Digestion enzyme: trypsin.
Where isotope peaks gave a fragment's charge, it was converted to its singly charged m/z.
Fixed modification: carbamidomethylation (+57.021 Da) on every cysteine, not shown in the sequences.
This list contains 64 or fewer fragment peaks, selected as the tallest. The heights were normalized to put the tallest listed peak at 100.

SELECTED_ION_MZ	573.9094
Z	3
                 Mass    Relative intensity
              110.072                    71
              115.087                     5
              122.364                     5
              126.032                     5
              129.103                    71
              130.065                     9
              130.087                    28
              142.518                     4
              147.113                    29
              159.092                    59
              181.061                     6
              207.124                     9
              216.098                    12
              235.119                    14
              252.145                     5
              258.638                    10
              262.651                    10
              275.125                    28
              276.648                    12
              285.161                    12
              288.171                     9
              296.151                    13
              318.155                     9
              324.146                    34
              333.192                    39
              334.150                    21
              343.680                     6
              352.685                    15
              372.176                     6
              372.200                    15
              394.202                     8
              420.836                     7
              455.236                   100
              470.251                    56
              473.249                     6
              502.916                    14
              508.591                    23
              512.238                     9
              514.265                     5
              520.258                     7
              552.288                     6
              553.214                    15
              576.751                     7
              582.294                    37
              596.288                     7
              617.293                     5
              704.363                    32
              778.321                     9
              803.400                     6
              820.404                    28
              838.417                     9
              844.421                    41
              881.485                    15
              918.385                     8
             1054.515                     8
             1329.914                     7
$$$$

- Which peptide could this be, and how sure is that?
  SQRT[Phospho]PQGT[Phospho]PHHWK
Probability: 99%
Close rivals: none found

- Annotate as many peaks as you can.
  y1 (147.113) | y2 (333.192) | y3 (470.251) | y5 (704.363) | y5++ (352.685) | b2 (216.098) | b3 (372.200) | b4 (553.214) | b6 (778.321) | y1-H2O (129.103) | y1-NH3 (130.087) | y6-H3PO4++ (394.202) | y7-H3PO4 (844.421) | b4-H3PO4 (455.236) | b5-H3PO4 (552.288) | b5-H3PO4++ (276.648) | b8-H3PO4 (918.385) | b10-H3PO4++ (576.751) | int PH-CO (207.124) | int PH (235.119) | int HH (275.125) | int HW-CO (296.151) | int HW (324.146) | int PHH (372.176) | immonium H (110.072) | immonium W (159.092)

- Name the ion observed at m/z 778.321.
  m/z 778.321 is identified as b6, representing the first 6 residues (SQRTPQ), charge 1+.

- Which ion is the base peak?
  The signal at m/z 455.236 corresponds to b4-H3PO4, namely the first 4 residues (SQRT), charge 1+ after loss of phosphoric acid.

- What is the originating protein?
  RNA polymerase II subunit A C-terminal domain phosphatase (A0A913XPJ3), residues 715 to 727.

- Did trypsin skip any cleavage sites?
  No cut occurred after R3, so the count is 1.